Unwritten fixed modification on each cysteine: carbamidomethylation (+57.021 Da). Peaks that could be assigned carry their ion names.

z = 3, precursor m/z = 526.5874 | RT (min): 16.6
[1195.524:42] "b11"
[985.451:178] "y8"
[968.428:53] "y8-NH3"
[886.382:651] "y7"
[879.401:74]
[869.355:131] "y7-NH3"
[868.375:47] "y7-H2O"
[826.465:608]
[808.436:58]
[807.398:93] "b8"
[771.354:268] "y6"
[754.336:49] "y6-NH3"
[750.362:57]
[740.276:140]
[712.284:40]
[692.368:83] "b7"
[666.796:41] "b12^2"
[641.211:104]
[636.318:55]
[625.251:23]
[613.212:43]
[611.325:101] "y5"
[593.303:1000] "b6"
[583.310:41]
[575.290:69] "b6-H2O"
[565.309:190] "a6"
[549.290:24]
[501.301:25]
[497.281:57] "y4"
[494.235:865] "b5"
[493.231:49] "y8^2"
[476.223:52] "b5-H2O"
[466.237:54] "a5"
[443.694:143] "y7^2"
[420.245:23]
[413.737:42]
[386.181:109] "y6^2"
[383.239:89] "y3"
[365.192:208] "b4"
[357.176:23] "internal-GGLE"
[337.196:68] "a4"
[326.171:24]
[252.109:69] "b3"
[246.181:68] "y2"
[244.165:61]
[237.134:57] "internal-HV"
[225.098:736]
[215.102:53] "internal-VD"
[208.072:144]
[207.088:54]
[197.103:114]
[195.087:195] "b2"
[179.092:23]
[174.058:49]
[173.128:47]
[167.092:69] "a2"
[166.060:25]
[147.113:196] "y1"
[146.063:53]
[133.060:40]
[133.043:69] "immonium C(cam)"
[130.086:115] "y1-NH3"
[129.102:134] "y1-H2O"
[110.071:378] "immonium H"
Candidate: HGGLEVVDCNNHVK, 0.99
Modifications: only the fixed ones
Error: -0.8 ppm
Backbone bonds with an ion: 12 of 13
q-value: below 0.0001
From protein: Transferrin-like domain-containing protein (NEZAVI_LOCUS6021, A0A9P0MLJ6)
Position in protein: 170-183
Residues whose order the peaks leave open: H1-G2

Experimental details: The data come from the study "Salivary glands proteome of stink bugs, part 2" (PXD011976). The sample comes from Nezara viridula. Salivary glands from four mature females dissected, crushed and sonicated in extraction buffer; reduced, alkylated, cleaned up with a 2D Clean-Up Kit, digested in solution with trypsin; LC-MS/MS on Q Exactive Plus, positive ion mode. Sample details: material: salivary glands; sex and stage: mature female; extract: soluble protein extract, trypsin digest. Digestion was done with trypsin. The experiment used Q Exactive Plus as its mass spectrometer.